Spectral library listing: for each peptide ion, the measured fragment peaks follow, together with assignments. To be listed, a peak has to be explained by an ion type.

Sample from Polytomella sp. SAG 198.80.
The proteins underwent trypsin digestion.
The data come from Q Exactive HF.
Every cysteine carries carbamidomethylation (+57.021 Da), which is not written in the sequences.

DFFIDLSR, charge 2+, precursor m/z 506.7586
120.081 9 Imm-F
235.107 32 a2
245.124 3 y2-NH3
262.150 2 y2
263.102 9 b2
358.207 1 y3-NH3
375.234 24 y3
376.185 4 int. FID
410.170 1 b3
473.234 3 y4-NH3
490.261 42 y4
586.317 3 y5-NH3
603.345 60 y5
750.413 100 y6
Estimated probability: 99%

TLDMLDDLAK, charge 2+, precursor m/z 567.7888
129.102 4 y1-H2O
130.086 1 y1-NH3
147.113 3 y1
187.144 42 a2
197.128 1 b2-H2O
201.123 2 y2-NH3
215.138 6 b2
218.152 4 y2
229.118 3 int. LD
247.074 7 int. DM
312.153 1 b3-H2O
330.165 8 b3
331.233 7 y3
344.144 15 int. LDD
360.157 6 int. LDM
415.180 3 int. DDLA
429.239 2 y4-NH3
446.257 8 y4
457.229 2 int. LDDL
475.185 10 int. DMLD
561.289 13 y5
674.373 25 y6
805.405 32 y7
920.437 100 y8
Estimated probability: 99%

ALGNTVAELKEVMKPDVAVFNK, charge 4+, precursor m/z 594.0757
120.081 9 Imm-F
129.102 14 y1-H2O
157.133 20 a2
185.128 6 b2
255.107 8 int. GNT-H2O
261.155 7 y2
273.118 8 int. GNT
312.154 6 int. PDV
383.189 7 int. PDVA
408.225 14 y3
445.235 9 y8++
482.257 5 int. PDVAV
488.252 5 int. KEVM
578.324 8 y5
677.386 12 y6
792.418 9 y7
809.445 15 y14++
872.461 11 y8-NH3
889.471 100 y8
909.481 54 y16++
959.011 18 y17++
1017.567 13 y9
1148.589 19 y10
Estimated probability: 99%

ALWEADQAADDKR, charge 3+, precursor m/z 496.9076
157.134 23 a2
159.091 23 Imm-W
175.119 14 y1
303.214 51 y2
315.131 9 int. ADQ
316.130 12 int. WE
393.690 19 y7-NH3++
418.243 8 y3
459.721 9 y8++
495.239 7 y9++
533.268 69 y4
550.751 10 y10-H2O++
604.306 60 y5
675.343 95 y6
786.369 36 y7-NH3
803.397 46 y7
918.429 32 y8
989.465 100 y9
1118.497 37 y10
Estimated probability: 99%